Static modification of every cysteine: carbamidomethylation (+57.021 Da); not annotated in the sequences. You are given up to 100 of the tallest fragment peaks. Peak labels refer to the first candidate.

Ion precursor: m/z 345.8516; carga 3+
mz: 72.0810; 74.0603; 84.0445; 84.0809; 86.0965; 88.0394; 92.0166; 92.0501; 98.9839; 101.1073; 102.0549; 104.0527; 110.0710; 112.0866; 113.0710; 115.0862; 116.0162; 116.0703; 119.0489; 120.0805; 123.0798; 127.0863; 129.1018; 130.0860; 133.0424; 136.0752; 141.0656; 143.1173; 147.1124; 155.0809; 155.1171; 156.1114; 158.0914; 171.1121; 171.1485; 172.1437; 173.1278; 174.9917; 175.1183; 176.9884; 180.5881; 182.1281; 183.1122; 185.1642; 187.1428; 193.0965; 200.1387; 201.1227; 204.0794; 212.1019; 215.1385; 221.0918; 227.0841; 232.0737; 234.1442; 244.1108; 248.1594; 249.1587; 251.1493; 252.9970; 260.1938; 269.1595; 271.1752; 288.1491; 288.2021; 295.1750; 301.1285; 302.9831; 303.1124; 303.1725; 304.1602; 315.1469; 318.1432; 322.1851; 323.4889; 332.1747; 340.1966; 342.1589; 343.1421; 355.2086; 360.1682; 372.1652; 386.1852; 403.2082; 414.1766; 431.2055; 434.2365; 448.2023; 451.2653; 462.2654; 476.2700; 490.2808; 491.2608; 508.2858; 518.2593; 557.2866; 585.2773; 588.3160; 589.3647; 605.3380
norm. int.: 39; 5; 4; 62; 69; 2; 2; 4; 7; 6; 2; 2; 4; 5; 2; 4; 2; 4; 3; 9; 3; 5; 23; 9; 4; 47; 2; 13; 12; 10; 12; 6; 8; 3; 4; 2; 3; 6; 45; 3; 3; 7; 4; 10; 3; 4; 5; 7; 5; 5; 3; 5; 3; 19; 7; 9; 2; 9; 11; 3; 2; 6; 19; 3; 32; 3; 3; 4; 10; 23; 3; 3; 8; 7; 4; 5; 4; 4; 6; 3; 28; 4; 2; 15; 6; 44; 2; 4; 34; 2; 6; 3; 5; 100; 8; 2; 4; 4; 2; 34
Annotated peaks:
- y1, 175.1183
- y2, 288.2021
- y3, 451.2653
- y4, 508.2858
- y5, 605.3380
- y5²⁺, 303.1725
- b2, 200.1387
- b3, 360.1682
- b3²⁺, 180.5881
- b4, 431.2055
- b6, 585.2773
- y1-NH3, 158.0914
- y2-NH3, 271.1752
- y3-NH3, 434.2365
- y4-NH3, 491.2608
- y5-NH3, 588.3160
- b2-H2O, 182.1281
- b2-NH3, 183.1122
- b3-H2O, 342.1589
- b3-NH3, 343.1421
- b4-NH3, 414.1766
- a1, 101.1073
- a2, 172.1437
- a3, 332.1747
- a4, 403.2082
- a6, 557.2866
- PG-CO internal, 127.0863
- PG internal, 155.0809
- GY-CO internal, 193.0965
- AC-CO internal, 204.0794
- GY internal, 221.0918
- AC internal, 232.0737
- ACA internal, 303.1124
- PGY internal, 318.1432
- immonium K-NH3, 84.0809
- immonium L/I, 86.0965
- immonium R-NH3, 112.0866
- immonium C(cam), 133.0424
- immonium Y, 136.0752
Assignment: KACAPGYIR
Probability: 0.99
Molecular formula: C45H74N14O12S | Precursor mass error: -0.2 ppm | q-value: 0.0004 | Neutral mass: 1034.533 Da

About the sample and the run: Sample details: organism: bacterioplankton community (unclassified bacteria); material: seawater, 0.2-3 µm filter fraction (free-living bacteria); setting: coastal North Sea, 1 m depth, spring phytoplankton bloom; time: sampling day 7; time of day: 9 pm (late); fraction: gel slice 19. Proteolytic enzyme: trypsin. Acquisition: HCD on Q Exactive.